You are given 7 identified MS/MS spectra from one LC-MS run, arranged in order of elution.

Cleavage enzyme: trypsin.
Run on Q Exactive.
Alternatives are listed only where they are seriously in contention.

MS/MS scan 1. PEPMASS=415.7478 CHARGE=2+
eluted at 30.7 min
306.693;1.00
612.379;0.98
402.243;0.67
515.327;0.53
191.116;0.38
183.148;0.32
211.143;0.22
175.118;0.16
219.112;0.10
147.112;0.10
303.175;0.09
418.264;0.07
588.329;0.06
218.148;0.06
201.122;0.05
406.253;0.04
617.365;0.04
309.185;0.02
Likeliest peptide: FAPLVQR
Posterior probability: 0.95
Other candidates: none found
Marked peaks: y1 at 175.118, y2 at 303.175, y3 at 402.243, y4 at 515.327, y5 at 612.379, y5++ at 306.693, b2 at 219.112, a2 at 191.116, PL-CO internal at 183.148, PL internal at 211.143

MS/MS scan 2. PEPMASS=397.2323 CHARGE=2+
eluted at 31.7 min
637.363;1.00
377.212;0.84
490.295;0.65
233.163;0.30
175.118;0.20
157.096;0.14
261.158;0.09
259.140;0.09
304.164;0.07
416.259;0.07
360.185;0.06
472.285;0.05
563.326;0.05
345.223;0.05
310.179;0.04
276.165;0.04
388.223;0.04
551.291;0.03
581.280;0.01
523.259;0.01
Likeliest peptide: GVFLTTR
Posterior probability: 0.99
Other candidates: none found
Marked peaks: y1 at 175.118, y2 at 276.165, y3 at 377.212, y4 at 490.295, y5 at 637.363, b2 at 157.096, b3 at 304.164, y2-NH3 at 259.140, y3-NH3 at 360.185, y4-H2O at 472.285, y5-H2O++ at 310.179, precursor-H2O++ at 388.223, FL-CO internal at 233.163, FL internal at 261.158

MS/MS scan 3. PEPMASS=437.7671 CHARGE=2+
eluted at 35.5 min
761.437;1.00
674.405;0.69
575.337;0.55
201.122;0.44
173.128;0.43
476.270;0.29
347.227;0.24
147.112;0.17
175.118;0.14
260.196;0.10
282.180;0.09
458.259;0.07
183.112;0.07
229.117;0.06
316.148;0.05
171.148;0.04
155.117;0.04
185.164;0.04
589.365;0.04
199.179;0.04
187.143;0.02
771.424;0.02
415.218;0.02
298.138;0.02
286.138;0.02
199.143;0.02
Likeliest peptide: LSVVESLK
Posterior probability: 0.99
Other candidates: none found
Marked peaks: y1 at 147.112, y2 at 260.196, y3 at 347.227, y4 at 476.270, y5 at 575.337, y6 at 674.405, y7 at 761.437, b2 at 201.122, y4-H2O at 458.259, b2-H2O at 183.112, b3-H2O at 282.180, a2 at 173.128, VV-CO internal at 171.148, VV internal at 199.143, VE internal at 229.117, VES-H2O internal at 298.138, VES internal at 316.148, SVVE internal at 415.218

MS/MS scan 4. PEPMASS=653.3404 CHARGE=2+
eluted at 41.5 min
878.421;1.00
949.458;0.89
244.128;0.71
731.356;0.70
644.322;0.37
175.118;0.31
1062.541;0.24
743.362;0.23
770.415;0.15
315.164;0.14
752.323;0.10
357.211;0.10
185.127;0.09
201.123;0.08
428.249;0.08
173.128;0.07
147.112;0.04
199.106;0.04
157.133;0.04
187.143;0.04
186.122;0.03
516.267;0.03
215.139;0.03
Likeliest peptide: SGVIAFSGAFHGR
Posterior probability: 0.99
Other candidates: none found
Marked peaks: y1 at 175.118, y4 at 516.267, y6 at 644.322, y7 at 731.356, y8 at 878.421, y9 at 949.458, y10 at 1062.541, b3 at 244.128, b4 at 357.211, b5 at 428.249, IA-CO internal at 157.133, IA internal at 185.127

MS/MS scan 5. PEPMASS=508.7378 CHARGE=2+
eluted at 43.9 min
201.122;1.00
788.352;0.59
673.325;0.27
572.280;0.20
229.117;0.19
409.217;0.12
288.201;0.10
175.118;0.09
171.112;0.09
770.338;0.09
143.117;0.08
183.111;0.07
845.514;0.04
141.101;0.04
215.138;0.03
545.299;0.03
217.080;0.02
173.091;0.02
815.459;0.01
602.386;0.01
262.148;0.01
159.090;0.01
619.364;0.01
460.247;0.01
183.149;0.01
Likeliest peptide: DLDTYFSR
Posterior probability: 0.98
Other candidates: none found
Marked peaks: y1 at 175.118, y2 at 262.148, y3 at 409.217, y4 at 572.280, y5 at 673.325, y6 at 788.352, b2 at 229.117, y6-H2O at 770.338, a2 at 201.122, DT internal at 217.080

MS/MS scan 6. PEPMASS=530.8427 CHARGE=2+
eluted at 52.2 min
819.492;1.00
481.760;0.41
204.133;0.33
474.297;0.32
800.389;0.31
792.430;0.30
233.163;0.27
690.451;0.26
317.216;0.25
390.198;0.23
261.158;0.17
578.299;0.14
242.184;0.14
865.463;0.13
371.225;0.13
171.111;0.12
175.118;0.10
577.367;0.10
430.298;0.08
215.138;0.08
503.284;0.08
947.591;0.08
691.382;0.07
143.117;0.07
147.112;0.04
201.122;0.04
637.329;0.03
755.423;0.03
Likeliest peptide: LKELFLLGK
Posterior probability: 0.99
Other candidates: none found
Marked peaks: y1 at 147.112, y2 at 204.133, y3 at 317.216, y4 at 430.298, y5 at 577.367, y6 at 690.451, y7 at 819.492, y8 at 947.591, y8++ at 474.297, b2 at 242.184, b3 at 371.225, LG-CO internal at 143.117, LG internal at 171.111, LF-CO internal at 233.163, LF internal at 261.158, ELF internal at 390.198, ELFL internal at 503.284

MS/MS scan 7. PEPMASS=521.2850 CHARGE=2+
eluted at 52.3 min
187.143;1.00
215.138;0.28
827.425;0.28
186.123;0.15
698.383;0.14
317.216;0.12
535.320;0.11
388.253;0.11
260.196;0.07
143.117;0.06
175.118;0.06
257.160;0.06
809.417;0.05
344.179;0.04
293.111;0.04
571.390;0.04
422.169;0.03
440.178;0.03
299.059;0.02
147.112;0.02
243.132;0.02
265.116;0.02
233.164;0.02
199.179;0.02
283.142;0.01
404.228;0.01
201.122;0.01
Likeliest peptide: TLEYFAGKI
Posterior probability: 0.98
Other candidates: none found
Marked peaks: y2 at 260.196, y3 at 317.216, y4 at 388.253, y5 at 535.320, y6 at 698.383, y7 at 827.425, b2 at 215.138, b3 at 344.179, y7-H2O at 809.417, a2 at 187.143, GK internal at 186.123, LE internal at 243.132, AGK internal at 257.160, EY-CO internal at 265.116, EY internal at 293.111, FAGK internal at 404.228, EYF-H2O internal at 422.169, EYF internal at 440.178